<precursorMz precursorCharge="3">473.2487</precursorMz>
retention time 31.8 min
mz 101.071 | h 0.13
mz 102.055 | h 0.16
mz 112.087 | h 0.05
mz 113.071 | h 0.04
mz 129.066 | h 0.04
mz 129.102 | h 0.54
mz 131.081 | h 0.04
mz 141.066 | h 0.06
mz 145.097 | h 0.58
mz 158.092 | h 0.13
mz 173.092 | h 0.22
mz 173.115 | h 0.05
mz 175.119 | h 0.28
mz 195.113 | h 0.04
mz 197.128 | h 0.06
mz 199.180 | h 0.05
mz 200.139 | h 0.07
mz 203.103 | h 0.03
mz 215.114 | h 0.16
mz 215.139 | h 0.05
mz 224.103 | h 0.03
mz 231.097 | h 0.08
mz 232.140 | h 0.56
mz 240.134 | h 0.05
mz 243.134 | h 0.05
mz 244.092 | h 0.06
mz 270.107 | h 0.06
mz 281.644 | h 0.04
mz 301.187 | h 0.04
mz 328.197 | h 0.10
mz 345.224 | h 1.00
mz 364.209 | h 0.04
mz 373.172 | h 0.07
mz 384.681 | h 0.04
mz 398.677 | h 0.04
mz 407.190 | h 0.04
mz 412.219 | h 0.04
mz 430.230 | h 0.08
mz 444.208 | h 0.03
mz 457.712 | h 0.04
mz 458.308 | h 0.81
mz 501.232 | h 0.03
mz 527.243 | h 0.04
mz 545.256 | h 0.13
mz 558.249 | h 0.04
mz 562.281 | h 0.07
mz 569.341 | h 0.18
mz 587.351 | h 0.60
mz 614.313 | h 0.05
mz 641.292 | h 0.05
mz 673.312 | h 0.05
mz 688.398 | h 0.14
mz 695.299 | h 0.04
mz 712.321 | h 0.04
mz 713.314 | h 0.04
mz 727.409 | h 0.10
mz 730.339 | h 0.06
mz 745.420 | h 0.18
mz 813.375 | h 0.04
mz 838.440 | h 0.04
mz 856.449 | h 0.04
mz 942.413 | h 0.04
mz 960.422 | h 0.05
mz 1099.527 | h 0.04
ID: TAKEDQGTEILGR [firm]
Modifications: none
Chemical formula: C58H100N18O23
Calculated monoisotopic mass: 1416.7209 Da
Precursor error: +2.4 ppm
Backbone bonds with an ion: 11 of 12
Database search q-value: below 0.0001
Source protein: FACT complex subunit spt16 (dre4, Q8IRG6)
Protein's organism: Drosophila melanogaster
Peak annotations:
101.071 imm(Q)
102.055 imm(E)
112.087 imm(R-NH3)
145.097 a2
158.092 y1-NH3
173.092 b2
173.115 y3++
175.119 y1
200.139 internal AK
203.103 internal TE-CO
215.114 y2-NH3
215.139 internal EI-CO
231.097 internal TE
232.140 y2
243.134 internal EI
244.092 internal DQ
301.187 b3
328.197 y3-NH3
345.224 y3
364.209 y7-H2O++
373.172 internal KED
407.190 b8-H2O++
412.219 b4-H2O
430.230 b4
444.208 internal AKED
458.308 y4
501.232 internal KEDQ
527.243 b5-H2O
545.256 b5
569.341 y5-H2O
587.351 y5
614.313 y11-H2O++
673.312 b6
688.398 y6
712.321 b7-H2O
713.314 b7-NH3
727.409 y7-H2O
730.339 b7
745.420 y7
813.375 b8-H2O
856.449 y8-NH3
942.413 b9-H2O
960.422 b9
1099.527 y10-H2O

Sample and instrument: Source species: Drosophila melanogaster. Cleaved with trypsin. The fragmentation method was HCD, and the measurements were made on Q Exactive.